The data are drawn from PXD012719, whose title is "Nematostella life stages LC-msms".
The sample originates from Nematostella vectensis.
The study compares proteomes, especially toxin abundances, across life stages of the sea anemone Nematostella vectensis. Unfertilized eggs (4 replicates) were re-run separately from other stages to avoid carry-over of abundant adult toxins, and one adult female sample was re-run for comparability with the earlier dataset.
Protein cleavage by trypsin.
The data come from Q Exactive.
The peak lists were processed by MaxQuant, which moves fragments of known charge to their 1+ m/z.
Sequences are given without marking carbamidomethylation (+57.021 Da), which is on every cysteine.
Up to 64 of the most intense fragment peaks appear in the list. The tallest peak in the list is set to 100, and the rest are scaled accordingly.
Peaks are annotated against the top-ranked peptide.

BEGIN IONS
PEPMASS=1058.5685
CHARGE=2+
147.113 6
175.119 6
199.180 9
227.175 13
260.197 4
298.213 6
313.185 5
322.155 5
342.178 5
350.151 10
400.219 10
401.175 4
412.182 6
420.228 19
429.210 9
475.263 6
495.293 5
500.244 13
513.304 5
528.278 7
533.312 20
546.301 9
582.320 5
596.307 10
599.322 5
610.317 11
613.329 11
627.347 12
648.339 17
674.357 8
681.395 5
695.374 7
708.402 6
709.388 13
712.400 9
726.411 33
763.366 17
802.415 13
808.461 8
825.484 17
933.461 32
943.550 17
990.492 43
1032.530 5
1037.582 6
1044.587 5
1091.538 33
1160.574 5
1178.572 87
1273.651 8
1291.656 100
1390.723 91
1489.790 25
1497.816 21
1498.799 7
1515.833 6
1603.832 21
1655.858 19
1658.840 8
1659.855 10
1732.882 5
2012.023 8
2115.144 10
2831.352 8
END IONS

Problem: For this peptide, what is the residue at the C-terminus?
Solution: K (lysine).

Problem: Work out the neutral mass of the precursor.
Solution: The expression (m/z − 1.00728) × 2 evaluates to 2115.122 Da.

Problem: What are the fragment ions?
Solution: {"147.113": "y1", "260.197": "y2", "420.228": "y3", "533.312": "y4", "648.339": "y5", "763.366": "y6", "933.461": "y8", "990.492": "y9", "1091.538": "y10", "1178.572": "y11", "1291.656": "y12", "1390.723": "y13", "1489.790": "y14", "1603.832": "y15", "802.415": "y15^2", "227.175": "b2", "298.213": "b3", "513.304": "b6", "627.347": "b7", "726.411": "b8", "825.484": "b9", "1160.574": "y11-H2O", "1273.651": "y12-H2O", "495.293": "b6-H2O", "610.317": "b7-NH3", "708.402": "b8-H2O", "709.388": "b8-NH3", "808.461": "b9-NH3", "199.180": "a2", "313.185": "internal NVV", "342.178": "internal GANV"}

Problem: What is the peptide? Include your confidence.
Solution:
- ILASGANVVLSTGGIDDLCLK (very high)